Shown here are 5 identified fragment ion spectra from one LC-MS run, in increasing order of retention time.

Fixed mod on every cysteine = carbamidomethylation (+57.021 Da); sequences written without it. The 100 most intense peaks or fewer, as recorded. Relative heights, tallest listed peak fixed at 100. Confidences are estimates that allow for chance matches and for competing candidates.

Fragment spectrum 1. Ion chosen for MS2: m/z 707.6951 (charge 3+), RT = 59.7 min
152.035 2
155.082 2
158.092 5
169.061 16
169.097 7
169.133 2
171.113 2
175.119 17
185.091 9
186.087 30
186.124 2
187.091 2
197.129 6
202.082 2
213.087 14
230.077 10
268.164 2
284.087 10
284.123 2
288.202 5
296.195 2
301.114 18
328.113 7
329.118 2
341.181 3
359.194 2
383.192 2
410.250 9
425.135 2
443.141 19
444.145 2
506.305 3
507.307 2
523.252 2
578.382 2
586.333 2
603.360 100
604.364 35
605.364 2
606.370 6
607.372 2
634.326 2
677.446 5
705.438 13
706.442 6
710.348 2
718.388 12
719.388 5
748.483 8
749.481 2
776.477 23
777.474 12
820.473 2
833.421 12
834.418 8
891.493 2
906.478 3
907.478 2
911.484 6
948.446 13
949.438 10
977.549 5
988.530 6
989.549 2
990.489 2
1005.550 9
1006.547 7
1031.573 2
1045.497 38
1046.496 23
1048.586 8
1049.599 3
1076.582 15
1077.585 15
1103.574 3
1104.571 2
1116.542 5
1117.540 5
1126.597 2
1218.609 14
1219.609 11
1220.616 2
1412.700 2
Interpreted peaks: [(155.082, "internal PG"), (158.092, "a2"), (169.061, "b2-NH3"), (169.097, "internal AP"), (169.133, "internal PV-CO"), (171.113, "internal VA"), (175.119, "y1"), (185.091, "internal DP-CO"), (186.087, "b2"), (187.091, "b2 M+1"), (197.129, "internal PV"), (202.082, "internal ND-CO"), (213.087, "internal DP"), (230.077, "internal ND"), (268.164, "internal VAP"), (284.087, "b3-NH3"), (284.123, "internal APD"), (288.202, "y2"), (296.195, "internal PVV"), (301.114, "b3"), (328.113, "internal PDD"), (329.118, "internal PDD M+1"), (383.192, "internal VAPD"), (410.250, "internal PGVR"), (443.141, "internal PDDD"), (444.145, "internal PDDD M+1"), (506.305, "y4"), (507.307, "internal PGVRP"), (523.252, "y9++"), (586.333, "y5-NH3"), (603.360, "y5"), (604.364, "y5 M+1"), (605.364, "y5 M+2"), (606.370, "internal PGVRPV"), (607.372, "internal PGVRPV M+1"), (710.348, "b7"), (718.388, "y6"), (719.388, "y6 M+1"), (833.421, "y7"), (834.418, "y7 M+1"), (906.478, "b9"), (907.478, "b9 M+1"), (948.446, "y8"), (977.549, "a10"), (988.530, "b10-NH3"), (1005.550, "b10"), (1006.547, "b10 M+1"), (1045.497, "y9"), (1046.496, "y9 M+1"), (1048.586, "a11"), (1049.599, "a11 M+1"), (1076.582, "b11"), (1077.585, "b11 M+1"), (1116.542, "y10"), (1117.540, "y10 M+1")]
Putative peptide: ANDPGVRPVVAPDDDPAFLR (confidence 0.99)
Error: -0.8 ppm | Bonds covered: 13 of 19 | Precursor neutral mass: 2120.063 Da | Residues whose order the peaks leave open: A1-N2, P4-R7, P8-V9, A17-F18

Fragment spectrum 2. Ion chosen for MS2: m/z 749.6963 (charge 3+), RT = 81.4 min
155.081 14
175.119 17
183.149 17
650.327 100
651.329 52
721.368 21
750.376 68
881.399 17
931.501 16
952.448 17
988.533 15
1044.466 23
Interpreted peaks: [(155.081, "internal GP"), (175.119, "y1"), (650.327, "y6"), (651.329, "y6 M+1"), (721.368, "y7"), (931.501, "y9"), (952.448, "b9"), (988.533, "y10")]
Putative peptide: GLEEHMALAFCGPLAPGYTGR (confidence 0.90)
Error: +2.6 ppm | Bonds covered: 6 of 20 | Precursor neutral mass: 2246.067 Da | Residues whose order the peaks leave open: G1-A9, F10-C11, P13-L14, P16-G20

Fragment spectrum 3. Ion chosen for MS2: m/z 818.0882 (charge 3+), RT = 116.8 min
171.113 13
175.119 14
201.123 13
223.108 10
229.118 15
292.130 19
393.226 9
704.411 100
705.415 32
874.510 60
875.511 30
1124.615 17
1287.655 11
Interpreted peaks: [(171.113, "b2"), (175.119, "y1"), (292.130, "internal YQ"), (393.226, "y3"), (704.411, "y6"), (705.415, "y6 M+1"), (874.510, "y8"), (875.511, "y8 M+1"), (1124.615, "y10"), (1287.655, "y11")]
Putative peptide: LGGEAYVLAYQYSYGLPTLAFR (confidence 0.90)
Error: -1.9 ppm | Bonds covered: 7 of 21 | Precursor neutral mass: 2451.243 Da | Residues whose order the peaks leave open: L1-G2, G3-Q11, S13-Y14, G15-L16, P17-L19, A20-F21

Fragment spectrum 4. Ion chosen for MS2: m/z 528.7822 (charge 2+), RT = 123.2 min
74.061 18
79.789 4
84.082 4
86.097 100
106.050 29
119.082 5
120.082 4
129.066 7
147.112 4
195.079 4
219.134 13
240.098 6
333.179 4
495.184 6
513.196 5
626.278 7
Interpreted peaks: [(86.097, "imm(L/I)"), (106.050, "y1"), (219.134, "y2"), (333.179, "y4")]
Putative peptide: RPDARQGGIS (confidence 0.90)
Error: +2.5 ppm | Bonds covered: 3 of 9 | Precursor neutral mass: 1055.550 Da | Residues whose order the peaks leave open: R1-Q6

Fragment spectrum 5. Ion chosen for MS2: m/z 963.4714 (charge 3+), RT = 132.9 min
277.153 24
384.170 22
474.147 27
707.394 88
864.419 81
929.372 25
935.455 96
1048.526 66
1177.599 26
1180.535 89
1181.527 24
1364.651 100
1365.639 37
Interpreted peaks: [(277.153, "internal YL"), (384.170, "b3"), (474.147, "internal QDDD"), (707.394, "b6"), (864.419, "y8"), (935.455, "y9"), (1048.526, "y10"), (1177.599, "y11"), (1180.535, "b10"), (1364.651, "b12")]
Putative peptide: HVM(+15.99)PLIQDDDLAYLAELADEMSAAIK (confidence 0.90)
Error: -2.1 ppm | Bonds covered: 8 of 25 | Precursor neutral mass: 2887.392 Da | Residues whose order the peaks leave open: H1-M3, P4-I6, Q7-D10, L11-A12, Y13-A15, D19-K26

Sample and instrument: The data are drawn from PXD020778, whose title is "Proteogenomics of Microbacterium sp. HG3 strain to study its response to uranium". The origin of the sample is Microbacterium sp. The sample: strain: HG3. Digestion of the proteins employed trypsin. These spectra were measured on Q Exactive HF.